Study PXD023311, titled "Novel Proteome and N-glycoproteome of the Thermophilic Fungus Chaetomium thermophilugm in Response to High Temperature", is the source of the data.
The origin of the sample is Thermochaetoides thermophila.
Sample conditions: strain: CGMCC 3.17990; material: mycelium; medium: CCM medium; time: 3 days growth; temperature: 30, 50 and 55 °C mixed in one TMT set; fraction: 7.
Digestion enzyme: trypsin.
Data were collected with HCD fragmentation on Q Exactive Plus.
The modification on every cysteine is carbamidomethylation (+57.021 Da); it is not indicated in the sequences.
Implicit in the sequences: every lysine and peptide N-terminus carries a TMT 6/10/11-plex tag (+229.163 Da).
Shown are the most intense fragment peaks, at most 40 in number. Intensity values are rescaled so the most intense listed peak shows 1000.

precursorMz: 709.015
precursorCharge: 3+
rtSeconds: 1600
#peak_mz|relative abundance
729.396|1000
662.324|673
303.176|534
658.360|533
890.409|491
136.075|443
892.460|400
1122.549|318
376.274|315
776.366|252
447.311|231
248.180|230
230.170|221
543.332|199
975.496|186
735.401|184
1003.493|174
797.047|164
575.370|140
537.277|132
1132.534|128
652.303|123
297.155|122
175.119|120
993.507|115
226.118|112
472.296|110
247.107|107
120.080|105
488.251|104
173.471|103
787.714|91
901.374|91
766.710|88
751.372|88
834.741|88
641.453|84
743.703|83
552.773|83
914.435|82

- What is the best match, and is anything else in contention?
  EIAN(deam)AYTELNNPFDQR, firm, 99%

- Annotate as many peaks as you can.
  120.08 → imm(F)
136.08 → imm(Y)
175.12 → y1
230.17 → whole tag
303.18 → y2
472.30 → b2
543.33 → b3
658.36 → b4
662.32 → y5
729.40 → b5
776.37 → y6
890.41 → y7
892.46 → b6
975.50 → b7-H2O
993.51 → b7
1003.49 → y8
1122.55 → b8
1132.53 → y9

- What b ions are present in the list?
  b2, b3, b4, b5, b6, b7 and b8.

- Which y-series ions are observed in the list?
  y1, y2, y5, y6, y7, y8 and y9.